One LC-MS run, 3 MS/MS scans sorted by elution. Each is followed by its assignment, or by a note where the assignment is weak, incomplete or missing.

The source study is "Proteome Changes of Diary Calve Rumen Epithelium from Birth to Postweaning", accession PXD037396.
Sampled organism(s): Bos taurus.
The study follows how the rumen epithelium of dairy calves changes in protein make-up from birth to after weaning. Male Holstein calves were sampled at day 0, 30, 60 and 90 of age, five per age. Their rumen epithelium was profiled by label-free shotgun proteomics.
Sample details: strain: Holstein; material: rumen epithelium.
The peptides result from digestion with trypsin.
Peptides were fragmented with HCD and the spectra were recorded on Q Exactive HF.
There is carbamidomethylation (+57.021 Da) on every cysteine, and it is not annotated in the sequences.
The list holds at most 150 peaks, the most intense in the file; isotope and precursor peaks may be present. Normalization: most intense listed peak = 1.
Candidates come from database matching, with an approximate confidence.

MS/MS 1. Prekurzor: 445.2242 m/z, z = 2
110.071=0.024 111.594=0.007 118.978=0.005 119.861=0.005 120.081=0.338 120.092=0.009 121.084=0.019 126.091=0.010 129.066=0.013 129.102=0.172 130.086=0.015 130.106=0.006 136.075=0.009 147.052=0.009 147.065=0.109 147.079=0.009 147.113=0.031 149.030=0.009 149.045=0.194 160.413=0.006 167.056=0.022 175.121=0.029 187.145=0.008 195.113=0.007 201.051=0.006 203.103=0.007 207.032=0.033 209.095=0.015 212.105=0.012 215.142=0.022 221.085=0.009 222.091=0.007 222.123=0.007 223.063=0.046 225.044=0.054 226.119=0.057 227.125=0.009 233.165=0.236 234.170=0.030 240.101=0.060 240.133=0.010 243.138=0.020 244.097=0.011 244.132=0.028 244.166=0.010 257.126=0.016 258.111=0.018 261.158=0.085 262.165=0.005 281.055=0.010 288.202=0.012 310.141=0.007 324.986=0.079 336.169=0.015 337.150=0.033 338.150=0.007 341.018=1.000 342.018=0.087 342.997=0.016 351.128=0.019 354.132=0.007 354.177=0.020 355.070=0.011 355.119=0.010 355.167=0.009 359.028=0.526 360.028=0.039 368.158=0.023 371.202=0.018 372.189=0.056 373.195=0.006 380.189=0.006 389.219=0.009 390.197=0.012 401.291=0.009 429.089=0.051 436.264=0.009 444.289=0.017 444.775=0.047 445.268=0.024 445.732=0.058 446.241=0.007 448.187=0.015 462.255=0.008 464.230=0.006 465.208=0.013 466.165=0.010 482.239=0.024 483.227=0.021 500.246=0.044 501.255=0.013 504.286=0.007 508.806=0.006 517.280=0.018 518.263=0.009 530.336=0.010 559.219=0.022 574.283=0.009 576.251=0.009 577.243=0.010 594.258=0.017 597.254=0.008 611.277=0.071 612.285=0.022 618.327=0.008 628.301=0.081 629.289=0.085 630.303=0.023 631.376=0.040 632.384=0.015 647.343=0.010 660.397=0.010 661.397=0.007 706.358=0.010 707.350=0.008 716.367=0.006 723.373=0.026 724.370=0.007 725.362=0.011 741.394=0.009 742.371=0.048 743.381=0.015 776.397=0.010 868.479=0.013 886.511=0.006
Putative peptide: FLEQQN(-nh3)K
Reliability: fair
Fragment ions:
y1	147.113
y2	244.132
y3	372.189
y4	500.246
y5	629.289
y6	742.371
b2	261.158
b3	390.197
b4	518.263
y1-18	129.102
y1-17	130.086
y2-18	226.119
y3-18	354.177
y3-17	355.167
y4-18	482.239
y4-17	483.227
y5-18	611.277
b5-18	628.301
a2	233.165
immonium F	120.081
immonium F 13C	121.084
y1-18 13C	130.106
y2-18 13C	227.125
a2 13C	234.170
y3 13C	373.195
y5-18 13C	612.285
y6 13C	743.381

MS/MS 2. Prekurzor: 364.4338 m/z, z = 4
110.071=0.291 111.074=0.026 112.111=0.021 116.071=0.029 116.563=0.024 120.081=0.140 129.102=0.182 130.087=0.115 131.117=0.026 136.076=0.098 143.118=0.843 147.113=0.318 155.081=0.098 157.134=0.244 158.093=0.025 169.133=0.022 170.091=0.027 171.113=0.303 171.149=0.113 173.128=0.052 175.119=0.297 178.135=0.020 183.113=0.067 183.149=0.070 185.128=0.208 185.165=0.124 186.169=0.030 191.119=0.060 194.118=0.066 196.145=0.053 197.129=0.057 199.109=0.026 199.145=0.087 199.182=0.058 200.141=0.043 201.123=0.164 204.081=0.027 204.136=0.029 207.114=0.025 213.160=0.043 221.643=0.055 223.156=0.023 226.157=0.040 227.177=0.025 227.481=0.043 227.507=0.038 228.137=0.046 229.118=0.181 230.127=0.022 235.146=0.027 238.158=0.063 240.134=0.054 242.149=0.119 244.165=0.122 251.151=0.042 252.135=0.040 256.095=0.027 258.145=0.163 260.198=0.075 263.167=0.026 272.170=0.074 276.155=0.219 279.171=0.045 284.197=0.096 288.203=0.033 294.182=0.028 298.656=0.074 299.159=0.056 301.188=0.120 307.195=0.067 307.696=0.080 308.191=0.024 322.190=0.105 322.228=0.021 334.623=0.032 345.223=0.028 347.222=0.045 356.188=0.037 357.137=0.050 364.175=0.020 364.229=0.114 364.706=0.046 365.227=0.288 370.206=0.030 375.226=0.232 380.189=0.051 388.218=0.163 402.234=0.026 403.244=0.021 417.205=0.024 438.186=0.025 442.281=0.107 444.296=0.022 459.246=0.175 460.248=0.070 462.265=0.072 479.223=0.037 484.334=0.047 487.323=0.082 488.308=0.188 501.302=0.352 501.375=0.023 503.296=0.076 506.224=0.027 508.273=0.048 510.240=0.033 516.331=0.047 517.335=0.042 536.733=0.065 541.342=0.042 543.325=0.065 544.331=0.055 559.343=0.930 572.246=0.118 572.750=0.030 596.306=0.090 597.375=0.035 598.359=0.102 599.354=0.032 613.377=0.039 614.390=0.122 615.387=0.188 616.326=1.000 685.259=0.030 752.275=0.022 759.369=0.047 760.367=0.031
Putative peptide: VVIADS(-h2o)EYHHFR
Reliability: tentative
Lower-ranked matches: VVIADSE(-h2o)YHHFR - speculative; VVIAD(-h2o)SEYHHFR - speculative
Too few site-determining ions to place the modification firmly.
Fragment ions, assuming the first:
y1	175.119
y2	322.190
y3	459.246
y3^2	230.127
y4	596.306
y4^2	298.656
y5	759.369
y5^2	380.189
y7^2	479.223
y8^2	536.733
y9^2	572.246
b2	199.145
y1-17	158.093
a2	171.149
immonium H	110.071
immonium F	120.081
immonium Y	136.076
immonium H 13C	111.074
y4^2 13C	299.159
y3 13C	460.248
y9^2 13C	572.750
y5 13C	760.367

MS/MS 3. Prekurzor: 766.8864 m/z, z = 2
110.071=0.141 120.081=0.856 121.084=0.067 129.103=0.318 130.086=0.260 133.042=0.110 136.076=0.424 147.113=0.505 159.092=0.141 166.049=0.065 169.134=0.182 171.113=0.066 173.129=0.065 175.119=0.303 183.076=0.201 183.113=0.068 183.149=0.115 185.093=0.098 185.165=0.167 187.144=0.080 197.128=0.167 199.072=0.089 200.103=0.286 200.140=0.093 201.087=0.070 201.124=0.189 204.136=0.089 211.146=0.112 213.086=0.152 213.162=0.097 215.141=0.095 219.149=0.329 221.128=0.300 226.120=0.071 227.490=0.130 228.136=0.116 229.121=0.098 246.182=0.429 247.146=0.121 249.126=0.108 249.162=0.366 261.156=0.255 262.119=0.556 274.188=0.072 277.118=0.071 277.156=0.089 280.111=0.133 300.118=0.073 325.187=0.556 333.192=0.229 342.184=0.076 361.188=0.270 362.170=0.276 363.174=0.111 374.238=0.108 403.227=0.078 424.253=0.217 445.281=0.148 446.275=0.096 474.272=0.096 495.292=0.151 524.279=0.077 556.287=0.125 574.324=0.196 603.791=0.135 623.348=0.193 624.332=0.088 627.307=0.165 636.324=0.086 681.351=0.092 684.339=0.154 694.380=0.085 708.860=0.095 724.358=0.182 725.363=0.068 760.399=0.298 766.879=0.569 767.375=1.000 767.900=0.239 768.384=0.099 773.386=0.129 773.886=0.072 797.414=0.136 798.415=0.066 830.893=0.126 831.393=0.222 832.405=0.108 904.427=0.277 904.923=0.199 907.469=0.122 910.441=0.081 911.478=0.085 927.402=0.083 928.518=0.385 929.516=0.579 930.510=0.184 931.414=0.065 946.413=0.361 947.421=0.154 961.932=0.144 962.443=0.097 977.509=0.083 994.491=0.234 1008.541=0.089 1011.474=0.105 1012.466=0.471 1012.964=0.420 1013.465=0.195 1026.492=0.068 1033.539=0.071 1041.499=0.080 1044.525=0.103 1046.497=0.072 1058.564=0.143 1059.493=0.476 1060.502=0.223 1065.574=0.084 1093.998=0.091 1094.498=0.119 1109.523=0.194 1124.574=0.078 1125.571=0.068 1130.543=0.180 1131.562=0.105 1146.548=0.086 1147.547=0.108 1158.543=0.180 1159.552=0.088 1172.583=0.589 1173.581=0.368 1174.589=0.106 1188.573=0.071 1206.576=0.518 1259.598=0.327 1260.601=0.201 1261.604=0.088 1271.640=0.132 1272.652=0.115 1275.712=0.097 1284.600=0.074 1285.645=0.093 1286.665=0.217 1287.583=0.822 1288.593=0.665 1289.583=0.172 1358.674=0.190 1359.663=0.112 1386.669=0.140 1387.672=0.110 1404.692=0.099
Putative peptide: GGFVLLDGETFEVK with a sodium ion in place of a proton (+21.982 Da) (unlocalised)
Reliability: good
Fragment ions:
y1	147.113
y2	246.182
y5	623.348
y7	831.393
y8	946.413
y9	1059.493
y10	1172.583
y11	1271.640
y11^2	636.324
b3	262.119
b4	361.188
b5	474.272
b9	910.441
b10	1011.474
b11	1158.543
b12	1287.583
b13	1386.669
y1-18	129.103
y1-17	130.086
y9-18	1041.499
a4	333.192
a5	446.275
a11	1130.543
a12	1259.598
immonium F	120.081
immonium F 13C	121.084
y8 13C	947.421
y9 13C	1060.502
b11 13C	1159.552
y10 13C	1173.581
y10 13C2	1174.589
a12 13C	1260.601
a12 13C2	1261.604
y11 13C	1272.652
b12 13C	1288.593
b13 13C	1387.672